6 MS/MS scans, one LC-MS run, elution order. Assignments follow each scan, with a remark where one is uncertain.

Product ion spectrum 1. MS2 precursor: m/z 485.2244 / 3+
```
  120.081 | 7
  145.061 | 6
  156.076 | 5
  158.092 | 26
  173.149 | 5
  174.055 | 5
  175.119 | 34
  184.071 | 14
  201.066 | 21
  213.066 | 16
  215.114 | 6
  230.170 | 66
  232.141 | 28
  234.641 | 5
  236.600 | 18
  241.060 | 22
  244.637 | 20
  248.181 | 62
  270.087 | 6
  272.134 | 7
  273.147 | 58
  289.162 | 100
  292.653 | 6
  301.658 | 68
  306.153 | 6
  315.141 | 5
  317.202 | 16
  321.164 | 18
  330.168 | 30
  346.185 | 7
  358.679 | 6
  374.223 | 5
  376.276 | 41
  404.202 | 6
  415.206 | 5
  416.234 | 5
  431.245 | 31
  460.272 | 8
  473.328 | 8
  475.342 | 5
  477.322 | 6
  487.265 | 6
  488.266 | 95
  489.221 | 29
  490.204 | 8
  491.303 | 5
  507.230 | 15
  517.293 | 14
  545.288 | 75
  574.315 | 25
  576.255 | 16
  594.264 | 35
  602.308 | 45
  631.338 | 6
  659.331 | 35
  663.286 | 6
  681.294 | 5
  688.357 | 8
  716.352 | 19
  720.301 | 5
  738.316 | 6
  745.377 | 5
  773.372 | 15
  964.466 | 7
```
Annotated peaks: internal-GS at 145.06, y1-NH3 at 158.09, y1 at 175.12, y2-NH3 at 215.11, cleaved tag at 230.17, y2 at 232.14, y3-NH3 at 272.13, y3 at 289.16, b1 at 317.20, b2 at 374.22, b3 at 431.25, a4 at 460.27, b4 at 488.27, y4-H2O at 489.22, y4-NH3 at 490.20, y4 at 507.23, a5 at 517.29, b5 at 545.29, a6 at 574.32, y5-H2O at 576.26, y5 at 594.26, b6 at 602.31, a7 at 631.34, b7 at 659.33, y6-H2O at 663.29, y6 at 681.29, a8 at 688.36, b8 at 716.35, y7-H2O at 720.30, y7 at 738.32, a9 at 745.38, b9 at 773.37
Interpretation: [TMT6plex]-SGGGGGGGGSSW[Dioxidation]GGR 0.90
Elemental formula: C54[13C]4H89N20[15N]O23
Precursor error: -2.1 ppm
Residues whose order the peaks leave open: none

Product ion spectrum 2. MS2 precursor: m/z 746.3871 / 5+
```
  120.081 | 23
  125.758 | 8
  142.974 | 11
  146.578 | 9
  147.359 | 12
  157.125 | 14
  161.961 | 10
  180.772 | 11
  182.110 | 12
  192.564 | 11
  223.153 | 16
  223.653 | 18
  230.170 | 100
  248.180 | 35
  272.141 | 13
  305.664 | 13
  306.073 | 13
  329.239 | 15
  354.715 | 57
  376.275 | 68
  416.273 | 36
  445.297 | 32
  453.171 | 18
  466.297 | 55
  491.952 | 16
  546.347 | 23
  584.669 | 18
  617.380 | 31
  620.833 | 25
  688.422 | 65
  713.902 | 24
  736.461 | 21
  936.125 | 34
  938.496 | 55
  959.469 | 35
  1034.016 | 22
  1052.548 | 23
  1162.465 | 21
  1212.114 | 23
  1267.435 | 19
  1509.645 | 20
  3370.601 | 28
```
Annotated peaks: imm(F) at 120.08, y2-H2O++ at 223.15, cleaved tag at 230.17, b1 at 329.24, b4++ at 354.72, y1 at 376.28, y2-H2O at 445.30, internal-HEDA at 453.17, b2 at 466.30, y3-CH4SO at 546.35, y4-CH4SO at 617.38, y5-CH4SO at 688.42, b16++ at 938.50, b18++ at 1052.55, b21++ at 1212.11
Interpretation: [TMT6plex]-VHIEIGPDGRVTGEADVEFATHEDAVAAM[Oxidation]SK[TMT6plex] at M+2 0.60

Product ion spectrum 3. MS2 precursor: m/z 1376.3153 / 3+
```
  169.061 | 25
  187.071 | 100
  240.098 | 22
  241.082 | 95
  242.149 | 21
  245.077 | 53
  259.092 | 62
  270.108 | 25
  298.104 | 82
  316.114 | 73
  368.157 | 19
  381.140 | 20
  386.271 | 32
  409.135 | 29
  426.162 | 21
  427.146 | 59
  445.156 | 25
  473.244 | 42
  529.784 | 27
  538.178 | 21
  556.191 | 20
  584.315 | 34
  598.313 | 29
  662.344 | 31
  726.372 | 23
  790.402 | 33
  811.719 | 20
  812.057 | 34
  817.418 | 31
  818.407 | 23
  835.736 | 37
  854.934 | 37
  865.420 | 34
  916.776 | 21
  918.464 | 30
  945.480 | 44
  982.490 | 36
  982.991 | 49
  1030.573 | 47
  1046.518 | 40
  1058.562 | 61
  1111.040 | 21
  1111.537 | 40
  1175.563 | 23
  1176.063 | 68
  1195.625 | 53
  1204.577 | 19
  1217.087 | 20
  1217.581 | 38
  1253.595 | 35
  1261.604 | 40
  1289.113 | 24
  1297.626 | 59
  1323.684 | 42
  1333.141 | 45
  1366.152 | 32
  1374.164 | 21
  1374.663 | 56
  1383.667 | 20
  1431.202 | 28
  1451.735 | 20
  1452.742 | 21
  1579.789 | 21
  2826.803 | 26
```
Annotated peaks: y2-H2O at 245.08, internal-GEE-H2O at 298.10, internal-GEE at 316.11, b1 at 386.27, internal-GEEE at 445.16, b6++ at 473.24, b7++ at 529.78, b8++ at 598.31, b9++ at 662.34, b10++ at 726.37, b11++ at 790.40, b5 at 817.42, b13++ at 918.46, b6 at 945.48, b14++ at 982.49, b14++ iso1 at 982.99, a7 at 1030.57, b15++ at 1046.52, b7 at 1058.56, b16++ at 1111.04, b16++ iso1 at 1111.54, b17++ at 1175.56, b17++ iso1 at 1176.06, b8 at 1195.63, b18-H2O++ at 1217.09, b18-NH3++ at 1217.58, b19++ at 1261.60, b9 at 1323.68, b22-H2O++ at 1374.16, b22-NH3++ at 1374.66, b23-NH3++ at 1431.20, b10 at 1451.74, b10 iso1 at 1452.74, b11 at 1579.79
Interpretation: [TMT6plex]-RAAC[Carbamidomethyl]EQLHQQQQQQQEETAAATLLLQGEEEGEED at M+2 0.85
Elemental formula: C165[13C]4H271N50[15N]O67S
Residues whose order the peaks leave open: A2-E5, T18-A19, A20-D34

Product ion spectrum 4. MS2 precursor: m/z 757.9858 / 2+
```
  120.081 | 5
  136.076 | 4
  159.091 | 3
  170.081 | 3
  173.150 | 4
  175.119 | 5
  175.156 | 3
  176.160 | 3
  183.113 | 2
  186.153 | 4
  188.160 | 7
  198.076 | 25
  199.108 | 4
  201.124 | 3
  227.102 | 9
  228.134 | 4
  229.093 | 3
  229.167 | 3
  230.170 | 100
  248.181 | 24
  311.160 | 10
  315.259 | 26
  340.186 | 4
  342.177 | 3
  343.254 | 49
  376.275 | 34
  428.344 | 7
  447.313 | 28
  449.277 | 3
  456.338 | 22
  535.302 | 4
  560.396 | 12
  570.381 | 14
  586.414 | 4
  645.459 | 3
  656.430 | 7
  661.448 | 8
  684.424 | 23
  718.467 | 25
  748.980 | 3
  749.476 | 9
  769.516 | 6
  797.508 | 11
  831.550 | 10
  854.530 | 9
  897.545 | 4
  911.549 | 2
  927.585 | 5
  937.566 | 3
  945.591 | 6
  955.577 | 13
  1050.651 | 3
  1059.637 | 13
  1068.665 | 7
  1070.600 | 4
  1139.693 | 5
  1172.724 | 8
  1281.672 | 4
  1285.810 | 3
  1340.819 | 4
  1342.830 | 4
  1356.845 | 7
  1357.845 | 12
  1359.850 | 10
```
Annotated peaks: internal-IN at 228.13, internal-NN at 229.09, cleaved tag at 230.17, a1 at 315.26, internal-INN at 342.18, b1 at 343.25, y1 at 376.28, a2 at 428.34, y2 at 447.31, b2 at 456.34, y3 at 560.40, b3 at 570.38, a4 at 656.43, y4 at 661.45, b4 at 684.42, y5 at 718.47, p-H2O++ at 748.98, p-NH3++ at 749.48, a5 at 769.52, b5 at 797.51, y6 at 831.55, b6 at 854.53, y7-H2O at 927.59, b7-H2O at 937.57, y7 at 945.59, b7 at 955.58, b8-H2O at 1050.65, y8 at 1059.64, b8 at 1068.67, b9 at 1139.69, y9 at 1172.72
Interpretation: [TMT6plex]-LINNLGTIAK[TMT6plex] 0.99
Elemental formula: C63[13C]8H125N15[15N]2O18
Precursor error: -1.8 ppm
Residues whose order the peaks leave open: none

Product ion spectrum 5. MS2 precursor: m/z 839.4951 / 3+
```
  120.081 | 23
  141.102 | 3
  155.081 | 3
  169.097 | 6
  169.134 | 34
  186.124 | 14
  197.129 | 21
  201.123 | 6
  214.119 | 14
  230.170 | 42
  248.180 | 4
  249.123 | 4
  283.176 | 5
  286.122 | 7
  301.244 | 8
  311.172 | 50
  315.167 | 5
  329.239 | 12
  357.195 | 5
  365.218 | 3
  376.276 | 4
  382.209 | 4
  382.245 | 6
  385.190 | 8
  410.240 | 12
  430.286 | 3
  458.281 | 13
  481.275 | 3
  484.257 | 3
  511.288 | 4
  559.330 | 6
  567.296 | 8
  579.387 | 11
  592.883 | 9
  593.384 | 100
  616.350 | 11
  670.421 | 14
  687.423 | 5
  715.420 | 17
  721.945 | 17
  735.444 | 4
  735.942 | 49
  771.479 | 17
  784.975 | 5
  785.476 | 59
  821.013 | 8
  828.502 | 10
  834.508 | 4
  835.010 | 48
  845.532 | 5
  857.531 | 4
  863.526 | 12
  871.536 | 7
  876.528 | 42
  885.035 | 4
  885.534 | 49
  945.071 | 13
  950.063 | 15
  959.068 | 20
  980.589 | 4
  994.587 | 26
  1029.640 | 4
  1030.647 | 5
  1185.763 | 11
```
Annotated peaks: imm(F) at 120.08, internal-AP-CO at 141.10, internal-PG at 155.08, internal-AP at 169.10, internal-PV-CO at 169.13, internal-VN-CO at 186.12, internal-PV at 197.13, y2-H2O at 201.12, internal-VN at 214.12, cleaved tag at 230.17, internal-TF at 249.12, internal-PGM at 286.12, a1 at 301.24, internal-PVN at 311.17, y3-H2O at 315.17, b1 at 329.24, internal-APVN at 382.21, internal-PGMV at 385.19, internal-PVNV at 410.24, a2 at 430.29, b2 at 458.28, internal-PGMVV at 484.26, y5-H2O at 511.29, b3 at 559.33, b7++ at 593.38, b4 at 616.35, b9++ at 670.42, a5 at 687.42, b5 at 715.42, b10++ at 735.94, b11++ at 785.48, b6 at 828.50, b12++ at 835.01, b13-H2O++ at 876.53, b13++ at 885.53, b14-H2O++ at 950.06, b14++ at 959.07, b15++ at 994.59, b7 at 1185.76
Interpretation: [TMT6plex]-VETGVLK[TMT6plex]PGMVVTFAPVNVT 0.90
Elemental formula: C110[13C]8H196N24[15N]2O31S
Precursor error: +5.8 ppm
Residues whose order the peaks leave open: P8-G9, P16-T20

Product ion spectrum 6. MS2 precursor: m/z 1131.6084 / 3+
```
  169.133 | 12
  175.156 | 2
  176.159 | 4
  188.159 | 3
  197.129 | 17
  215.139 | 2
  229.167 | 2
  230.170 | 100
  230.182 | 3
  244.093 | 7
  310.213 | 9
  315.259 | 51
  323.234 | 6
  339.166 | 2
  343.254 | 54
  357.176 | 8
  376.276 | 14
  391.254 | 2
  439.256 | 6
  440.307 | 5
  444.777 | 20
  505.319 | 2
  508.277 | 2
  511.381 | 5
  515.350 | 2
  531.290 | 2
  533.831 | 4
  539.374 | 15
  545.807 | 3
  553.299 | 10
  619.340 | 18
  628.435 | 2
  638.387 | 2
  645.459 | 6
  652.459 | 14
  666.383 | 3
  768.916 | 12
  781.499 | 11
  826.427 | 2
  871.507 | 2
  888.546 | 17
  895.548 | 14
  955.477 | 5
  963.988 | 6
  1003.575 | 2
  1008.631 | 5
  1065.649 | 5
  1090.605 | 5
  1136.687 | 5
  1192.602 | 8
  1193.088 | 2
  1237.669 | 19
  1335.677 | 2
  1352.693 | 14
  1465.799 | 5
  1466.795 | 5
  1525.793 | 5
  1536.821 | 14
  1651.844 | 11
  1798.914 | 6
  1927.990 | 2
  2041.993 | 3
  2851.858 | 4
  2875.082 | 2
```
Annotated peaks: internal-PV-CO at 169.13, internal-PV at 197.13, internal-TL at 215.14, cleaved tag at 230.17, internal-EN at 244.09, internal-PVI at 310.21, a1 at 315.26, y3++ at 323.23, internal-IEN-H2O at 339.17, b1 at 343.25, internal-IEN at 357.18, y1 at 376.28, internal-PVIE at 439.26, b2 at 440.31, y5++ at 444.78, a3 at 511.38, y2-NH3 at 515.35, b3 at 539.37, y7++ at 545.81, internal-PVIEN at 553.30, y8++ at 619.34, y3-NH3 at 628.44, y3 at 645.46, b4 at 652.46, internal-PVIENL at 666.38, y11++ at 768.92, b5 at 781.50, y12++ at 826.43, y5 at 888.55, b6 at 895.55, y14-NH3++ at 955.48, y14++ at 963.99, y6 at 1003.58, b7 at 1008.63, b8 at 1065.65, y7 at 1090.61, b9 at 1136.69, y19++ at 1192.60, y8 at 1237.67, y9-NH3 at 1335.68, y9 at 1352.69, y11 at 1536.82, y12 at 1651.84, y13 at 1798.91, y15 at 2041.99
Interpretation: [TMT6plex]-IPVIENLGATLDQFDAIDFSDNEIRK[TMT6plex] at M+1 0.99
Elemental formula: C146[13C]8H245N35[15N]2O48
Residues whose order the peaks leave open: T10-L11, A16-I17, N22-E23, I24-R25

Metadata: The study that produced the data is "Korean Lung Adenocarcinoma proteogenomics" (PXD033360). The sample material stems from Homo sapiens. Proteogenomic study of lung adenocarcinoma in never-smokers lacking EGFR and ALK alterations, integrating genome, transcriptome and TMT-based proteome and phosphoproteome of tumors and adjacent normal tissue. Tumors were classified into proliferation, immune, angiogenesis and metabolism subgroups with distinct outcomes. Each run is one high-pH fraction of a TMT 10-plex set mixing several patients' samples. Experimental condition: material: lung tissue; clinical group: never-smoker lung adenocarcinoma without EGFR or ALK alteration; extract: tryptic peptides, high-pH reversed-phase fraction, global proteome; fraction: 2. Proteins were digested with trypsin. Fragmentation was carried out by HCD, with Q Exactive as the instrument.